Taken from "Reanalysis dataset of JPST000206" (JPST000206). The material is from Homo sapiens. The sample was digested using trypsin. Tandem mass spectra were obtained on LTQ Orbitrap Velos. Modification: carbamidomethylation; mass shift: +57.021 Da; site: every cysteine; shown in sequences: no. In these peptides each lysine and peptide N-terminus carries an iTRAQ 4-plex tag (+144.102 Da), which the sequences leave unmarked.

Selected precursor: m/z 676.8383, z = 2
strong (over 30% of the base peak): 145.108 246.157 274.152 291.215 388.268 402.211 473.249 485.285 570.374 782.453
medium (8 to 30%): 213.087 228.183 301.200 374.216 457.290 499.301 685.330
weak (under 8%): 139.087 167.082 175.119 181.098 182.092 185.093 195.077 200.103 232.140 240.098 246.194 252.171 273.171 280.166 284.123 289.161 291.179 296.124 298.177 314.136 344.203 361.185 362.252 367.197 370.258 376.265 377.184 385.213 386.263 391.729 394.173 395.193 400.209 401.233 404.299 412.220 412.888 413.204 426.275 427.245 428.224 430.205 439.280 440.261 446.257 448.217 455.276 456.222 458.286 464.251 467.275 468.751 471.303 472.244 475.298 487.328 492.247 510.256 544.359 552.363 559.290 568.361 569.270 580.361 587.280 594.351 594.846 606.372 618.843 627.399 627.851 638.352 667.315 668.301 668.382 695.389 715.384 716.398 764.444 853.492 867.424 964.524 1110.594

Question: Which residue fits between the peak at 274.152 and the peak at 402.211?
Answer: The spacing of 128.059 matches glutamine (Q), whose residue mass is 128.059.

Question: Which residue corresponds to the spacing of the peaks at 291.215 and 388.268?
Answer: For a gap of 97.053, the match is proline (P), with residue mass 97.053.

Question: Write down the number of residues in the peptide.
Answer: The peptide has 9 residues.

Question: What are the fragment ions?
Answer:
intact tag: 145.11
internal-PD-CO: 185.09
internal-QA: 200.10
internal-PD: 213.09
a1: 246.16
b1: 274.15
internal-APD: 284.12
y1: 291.22
y2-H2O: 370.26
a2: 374.22
y2: 388.27
y6-H3PO4^2: 391.73
b2: 402.21
y7-H3PO4^2: 427.25
b3-NH3: 456.22
y3-H3PO4: 457.29
b3: 473.25
y4-H3PO4: 570.37
precursor-H3PO4^2: 627.85
b5-H2O: 667.32
b5-NH3: 668.30
b5: 685.33
y6-H3PO4: 782.45
y7-H3PO4: 853.49

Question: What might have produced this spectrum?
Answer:
#1 EQAPDIS[+79.9663]PK [0.99]